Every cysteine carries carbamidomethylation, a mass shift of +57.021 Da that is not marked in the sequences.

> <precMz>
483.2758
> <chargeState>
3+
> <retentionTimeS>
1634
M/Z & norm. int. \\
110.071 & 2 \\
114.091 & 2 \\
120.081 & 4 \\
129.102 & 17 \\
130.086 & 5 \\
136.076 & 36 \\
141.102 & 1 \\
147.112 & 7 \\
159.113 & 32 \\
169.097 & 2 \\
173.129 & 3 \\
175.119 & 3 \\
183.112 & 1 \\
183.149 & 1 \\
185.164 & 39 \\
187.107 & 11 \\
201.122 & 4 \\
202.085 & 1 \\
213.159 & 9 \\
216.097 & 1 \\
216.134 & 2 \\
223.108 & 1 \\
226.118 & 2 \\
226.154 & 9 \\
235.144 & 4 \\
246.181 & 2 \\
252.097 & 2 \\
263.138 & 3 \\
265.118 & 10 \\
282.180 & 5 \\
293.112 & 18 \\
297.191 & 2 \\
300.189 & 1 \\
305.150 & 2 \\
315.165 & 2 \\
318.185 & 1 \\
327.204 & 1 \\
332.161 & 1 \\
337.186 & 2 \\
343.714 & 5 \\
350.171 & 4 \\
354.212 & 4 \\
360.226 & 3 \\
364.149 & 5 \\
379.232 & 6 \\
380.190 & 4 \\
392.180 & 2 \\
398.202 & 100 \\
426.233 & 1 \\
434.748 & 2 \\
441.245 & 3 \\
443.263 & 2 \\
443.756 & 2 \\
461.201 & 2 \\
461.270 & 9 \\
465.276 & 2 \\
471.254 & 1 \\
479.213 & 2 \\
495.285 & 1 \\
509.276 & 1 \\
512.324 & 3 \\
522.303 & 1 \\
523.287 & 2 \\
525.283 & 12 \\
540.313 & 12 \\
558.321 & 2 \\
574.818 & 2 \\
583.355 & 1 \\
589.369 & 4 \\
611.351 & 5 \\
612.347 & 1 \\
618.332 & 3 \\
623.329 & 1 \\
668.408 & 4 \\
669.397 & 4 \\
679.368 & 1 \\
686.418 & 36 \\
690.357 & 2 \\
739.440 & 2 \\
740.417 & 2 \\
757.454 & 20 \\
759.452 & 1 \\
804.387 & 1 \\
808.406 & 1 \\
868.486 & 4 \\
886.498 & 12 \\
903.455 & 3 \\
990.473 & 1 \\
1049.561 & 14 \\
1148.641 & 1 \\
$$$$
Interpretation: VLSVYEAPKTNVK
Confidence: very strong
Modifications: none
Calculated monoisotopic mass: 1446.8082 Da
Share of listed intensity explained: 71%
Bond coverage: 11 of 12
Precursor neutral mass: 1446.806 Da
Peaks accounted for: 129.10 -> y1-H2O, 130.09 -> y1-NH3, 136.08 -> imm(Y), 141.10 -> AP-CO internal, 147.11 -> y1, 159.11 -> SV-CO internal, 169.10 -> AP internal, 173.13 -> LS-CO internal, 183.11 -> LS-H2O internal, 185.16 -> a2, 187.11 -> SV internal, 201.12 -> LS internal, 213.16 -> b2, 216.10 -> TN internal, 226.15 -> PK internal, 235.14 -> VY-CO internal, 246.18 -> y2, 263.14 -> VY internal, 265.12 -> YE-CO internal, 282.18 -> b3-H2O, 293.11 -> YE internal, 297.19 -> APK internal, 300.19 -> b3, 315.17 -> TNV internal, 327.20 -> PKT internal, 332.16 -> SVY-H2O internal, 343.71 -> y6 2+, 350.17 -> SVY internal, 360.23 -> y3, 364.15 -> YEA internal, 379.23 -> y7 2+, 392.18 -> VYE internal, 426.23 -> EAPK internal, 434.75 -> y8-H2O 2+, 441.25 -> PKTN internal, 443.26 -> y4-H2O, 443.76 -> y8 2+, 461.20 -> YEAP internal, 461.27 -> y4, 479.21 -> SVYE internal, 525.28 -> y9 2+, 540.31 -> PKTNV internal, 574.82 -> y10 2+, 589.37 -> y5, 618.33 -> y11 2+, 668.41 -> y6-H2O, 669.40 -> y6-NH3, 686.42 -> y6, 739.44 -> y7-H2O, 757.45 -> y7, 868.49 -> y8-H2O, 886.50 -> y8, 1049.56 -> y9, 1148.64 -> y10

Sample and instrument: Sample details: run type: standard. The fragments were produced by HCD. Material: synthetic peptides.